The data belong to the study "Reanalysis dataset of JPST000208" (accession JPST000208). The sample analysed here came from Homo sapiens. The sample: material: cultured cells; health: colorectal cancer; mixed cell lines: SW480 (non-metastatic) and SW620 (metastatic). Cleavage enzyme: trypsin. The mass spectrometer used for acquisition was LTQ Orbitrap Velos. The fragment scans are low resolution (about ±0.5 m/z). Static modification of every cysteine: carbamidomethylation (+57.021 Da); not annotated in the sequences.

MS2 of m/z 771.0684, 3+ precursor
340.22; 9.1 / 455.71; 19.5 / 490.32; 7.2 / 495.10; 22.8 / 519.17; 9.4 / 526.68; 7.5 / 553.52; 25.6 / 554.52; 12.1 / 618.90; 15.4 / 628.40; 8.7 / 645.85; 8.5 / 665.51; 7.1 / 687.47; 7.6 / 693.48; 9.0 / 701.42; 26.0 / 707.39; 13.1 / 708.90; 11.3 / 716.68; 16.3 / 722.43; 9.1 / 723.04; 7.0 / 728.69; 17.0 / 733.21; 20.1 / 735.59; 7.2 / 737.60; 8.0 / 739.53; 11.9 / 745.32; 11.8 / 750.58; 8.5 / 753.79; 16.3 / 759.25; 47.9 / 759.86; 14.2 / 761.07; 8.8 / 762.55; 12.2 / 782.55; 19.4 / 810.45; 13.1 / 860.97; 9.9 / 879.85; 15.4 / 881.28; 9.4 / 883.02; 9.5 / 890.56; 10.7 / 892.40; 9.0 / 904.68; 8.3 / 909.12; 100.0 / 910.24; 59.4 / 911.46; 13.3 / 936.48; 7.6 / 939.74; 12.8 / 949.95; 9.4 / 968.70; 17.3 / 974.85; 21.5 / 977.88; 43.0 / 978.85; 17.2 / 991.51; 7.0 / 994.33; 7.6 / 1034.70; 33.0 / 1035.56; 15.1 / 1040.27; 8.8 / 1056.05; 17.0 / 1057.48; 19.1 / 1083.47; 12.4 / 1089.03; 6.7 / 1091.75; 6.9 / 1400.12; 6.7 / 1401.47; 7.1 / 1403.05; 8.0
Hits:
1. NKDHPAFAPLYFPMELHRK - confident
PTMs: none; Monoisotopic mass: 2310.1732 Da; Precursor error: +4.4 ppm; Share of listed intensity explained: 45%; Bonds covered: 12 of 18; Protein match: Heme oxygenase 2 (HMOX2, P30519); Location: 88-106; Protein's organism: Homo sapiens
Peak annotations: 340.22 [b3-H2O], 455.71 [y7^2], 495.10 [b4], 553.52 [y4], 554.52 [y4 M+1], 618.90 [b11-H2O^2 or b16-H2O^3], 665.51 [y5-NH3], 701.42 [b12^2], 733.21 [y18^3], 810.45 [b7], 879.85 [b15^2], 881.28 [b8], 892.40 [y7-H2O], 909.12 [y15^2], 936.48 [b16^2], 968.70 [y16-H2O^2], 977.88 [y16^2], 1034.70 [y17^2], 1057.48 [y8], 1083.47 [b18^2], 1091.75 [b10], 1401.47 [b12]